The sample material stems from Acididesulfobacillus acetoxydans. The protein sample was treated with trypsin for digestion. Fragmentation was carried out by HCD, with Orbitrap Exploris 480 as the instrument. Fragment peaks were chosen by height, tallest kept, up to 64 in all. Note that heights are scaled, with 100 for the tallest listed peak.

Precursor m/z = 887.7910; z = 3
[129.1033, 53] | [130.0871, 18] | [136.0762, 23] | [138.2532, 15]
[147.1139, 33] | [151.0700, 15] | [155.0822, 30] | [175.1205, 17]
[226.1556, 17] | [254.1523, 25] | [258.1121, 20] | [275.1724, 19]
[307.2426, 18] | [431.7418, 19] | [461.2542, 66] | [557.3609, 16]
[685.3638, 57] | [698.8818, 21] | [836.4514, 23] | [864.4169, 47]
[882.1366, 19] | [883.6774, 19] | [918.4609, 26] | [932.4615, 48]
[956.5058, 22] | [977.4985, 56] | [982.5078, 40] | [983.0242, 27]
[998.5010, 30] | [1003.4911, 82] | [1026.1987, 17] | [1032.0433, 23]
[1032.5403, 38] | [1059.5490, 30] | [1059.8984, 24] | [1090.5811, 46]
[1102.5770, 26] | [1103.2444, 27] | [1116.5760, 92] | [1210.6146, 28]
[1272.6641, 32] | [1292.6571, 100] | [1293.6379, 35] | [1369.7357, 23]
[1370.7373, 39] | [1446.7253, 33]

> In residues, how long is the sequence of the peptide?
23 residues in total.

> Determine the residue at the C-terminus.
The residue is lysine (K).

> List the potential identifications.
KYDELSQLLSDPGVIADQEVWQK
Estimated probability: 99%

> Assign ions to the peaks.
b11 (1292.6571) | y9 (1116.5760) | y8 (1003.4911) | y3 (461.2542) | y12++ (685.3638) | b8 (977.4985) | y1-H2O (129.1033) | y7 (932.4615) | b7 (864.4169) | b9 (1090.5811) | y1 (147.1139) | b13 (1446.7253) | y11 (1272.6641) | y18-NH3++ (998.5010) | internal PG (155.0822) | internal PGV (254.1523) | y12 (1369.7357) | immonium Y (136.0762) | internal QE (258.1121) | y2 (275.1724) | y1-NH3 (130.0871)

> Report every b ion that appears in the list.
b7, b8, b9, b11 and b13.